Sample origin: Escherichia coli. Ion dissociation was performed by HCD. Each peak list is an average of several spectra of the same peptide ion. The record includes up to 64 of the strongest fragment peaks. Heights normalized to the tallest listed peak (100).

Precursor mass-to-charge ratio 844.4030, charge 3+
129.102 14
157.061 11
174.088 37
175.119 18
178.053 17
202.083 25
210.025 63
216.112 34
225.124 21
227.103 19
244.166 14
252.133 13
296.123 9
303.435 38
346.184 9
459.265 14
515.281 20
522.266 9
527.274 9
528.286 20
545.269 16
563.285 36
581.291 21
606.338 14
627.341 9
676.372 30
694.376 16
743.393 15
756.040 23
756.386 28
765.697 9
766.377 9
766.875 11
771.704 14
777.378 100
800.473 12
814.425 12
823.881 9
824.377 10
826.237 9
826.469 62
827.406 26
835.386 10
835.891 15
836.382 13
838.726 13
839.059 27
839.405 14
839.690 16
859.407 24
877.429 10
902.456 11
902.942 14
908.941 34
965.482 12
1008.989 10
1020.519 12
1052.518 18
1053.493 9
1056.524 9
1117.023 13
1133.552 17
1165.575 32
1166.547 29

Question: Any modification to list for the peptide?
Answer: Yes. Modification(s): oxidation on M12.

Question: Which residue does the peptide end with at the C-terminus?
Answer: It is arginine (R).

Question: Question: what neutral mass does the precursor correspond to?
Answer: Subtract 1.00728 from the m/z and multiply the result by 3: 2530.187 Da.

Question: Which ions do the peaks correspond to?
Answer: 175.12 (y1+) | 346.18 (y3+) | 459.27 (y4+) | 606.34 (y5+) | 743.39 (y6+) | 1056.52 (y9+) | 766.38 (y13++) | 823.88 (y14++) | 908.94 (y16++) | 965.48 (y17++) | 1008.99 (y18++) | 1052.52 (y19++) | 1117.02 (y20++) | 1165.58 (y21++) | 777.38 (y21+++) | 202.08 (b2+) | 859.41 (b16++) | 1020.52 (y19-CH4SO++) | 1133.55 (y21-CH4SO++) | 174.09 (a2+) | 838.73 (precursor-NH3+++) | 766.88 (y13++ iso1) | 824.38 (y14++ iso1) | 839.06 (precursor-NH3+++ iso1) | 839.41 (precursor-NH3+++ iso2)

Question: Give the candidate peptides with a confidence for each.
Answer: NSPESSIVADKM(+15.99)AENQAHFLGNR (0.99)